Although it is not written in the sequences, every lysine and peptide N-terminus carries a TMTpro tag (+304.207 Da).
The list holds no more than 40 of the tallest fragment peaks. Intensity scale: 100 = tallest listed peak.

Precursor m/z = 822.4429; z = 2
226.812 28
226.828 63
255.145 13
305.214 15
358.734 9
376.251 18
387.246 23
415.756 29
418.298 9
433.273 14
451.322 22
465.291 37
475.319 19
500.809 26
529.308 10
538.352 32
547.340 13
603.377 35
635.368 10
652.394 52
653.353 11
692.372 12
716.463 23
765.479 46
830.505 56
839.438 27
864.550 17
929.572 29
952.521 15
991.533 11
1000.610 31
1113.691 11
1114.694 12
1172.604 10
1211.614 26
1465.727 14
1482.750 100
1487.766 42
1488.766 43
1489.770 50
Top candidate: QGYWIYGLSPR 90%
PTMs: only the fixed ones
Formula: C72[13C]7H115N17[15N]2O19
Mass error: -4.8 ppm
Explained intensity: 15%
Measured neutral mass: 1642.871 Da
Fragment assignments: {"529.308": "y5", "692.372": "y6 +Y", "991.533": "y8 +WI", "1211.614": "y10 +GY", "433.273": "b1 +Q", "653.353": "b3 +GY", "839.438": "b4 +W", "952.521": "b5 +I", "1172.604": "b7 +YG", "255.145": "y2-NH3", "305.214": "cleaved tag"}

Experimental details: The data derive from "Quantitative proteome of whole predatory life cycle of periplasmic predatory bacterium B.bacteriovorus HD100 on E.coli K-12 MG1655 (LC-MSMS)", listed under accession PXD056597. The sample was obtained from Bdellovibrio bacteriovorus HD100. Conditions of this sample: strain: HD100 and K-12 MG1655; material: cell pellet; genotype: wild type; medium: Ca/HEPES buffer. Peptides were generated by digestion with trypsin. Instrument for these spectra: Orbitrap Fusion Lumos.